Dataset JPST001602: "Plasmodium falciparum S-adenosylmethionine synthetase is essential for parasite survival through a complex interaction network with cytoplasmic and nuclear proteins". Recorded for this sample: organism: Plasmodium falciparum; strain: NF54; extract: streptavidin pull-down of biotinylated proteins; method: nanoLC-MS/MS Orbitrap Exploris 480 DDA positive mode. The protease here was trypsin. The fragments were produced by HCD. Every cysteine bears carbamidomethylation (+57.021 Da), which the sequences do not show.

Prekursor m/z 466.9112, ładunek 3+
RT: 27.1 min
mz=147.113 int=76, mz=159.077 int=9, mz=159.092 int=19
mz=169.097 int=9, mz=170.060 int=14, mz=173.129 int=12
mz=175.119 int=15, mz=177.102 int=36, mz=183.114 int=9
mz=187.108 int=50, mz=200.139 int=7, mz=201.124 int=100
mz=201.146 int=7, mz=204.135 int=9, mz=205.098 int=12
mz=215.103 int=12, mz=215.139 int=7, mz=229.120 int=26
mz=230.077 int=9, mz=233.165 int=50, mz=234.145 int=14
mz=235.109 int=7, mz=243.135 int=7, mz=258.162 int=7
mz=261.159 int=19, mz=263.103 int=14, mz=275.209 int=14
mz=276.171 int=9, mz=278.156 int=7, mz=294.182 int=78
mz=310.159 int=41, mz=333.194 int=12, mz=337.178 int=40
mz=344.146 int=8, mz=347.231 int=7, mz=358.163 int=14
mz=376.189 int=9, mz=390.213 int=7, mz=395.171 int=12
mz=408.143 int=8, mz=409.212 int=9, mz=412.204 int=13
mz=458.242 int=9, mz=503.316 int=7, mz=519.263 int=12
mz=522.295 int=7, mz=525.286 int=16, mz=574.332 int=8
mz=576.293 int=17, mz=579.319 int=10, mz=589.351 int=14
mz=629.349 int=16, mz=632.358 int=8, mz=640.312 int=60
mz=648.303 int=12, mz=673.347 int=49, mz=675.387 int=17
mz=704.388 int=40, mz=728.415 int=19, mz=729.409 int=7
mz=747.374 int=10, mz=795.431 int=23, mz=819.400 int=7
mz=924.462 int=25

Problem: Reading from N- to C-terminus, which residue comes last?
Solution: Lysine, i.e. K.

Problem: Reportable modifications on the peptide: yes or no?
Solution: No.

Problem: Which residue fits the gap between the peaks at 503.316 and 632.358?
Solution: Taking the difference yields 129.042, in agreement with glutamate (E), residue mass 129.043.

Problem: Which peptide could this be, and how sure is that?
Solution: LFDVEYEDIKK - 0.99

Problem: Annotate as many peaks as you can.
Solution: 147.113 y_1; 233.165 a_2; 924.462 y_7; 795.431 y_6; 261.159 b_2; 275.209 y_2; 376.189 b_3; 632.358 y_5; 503.316 y_4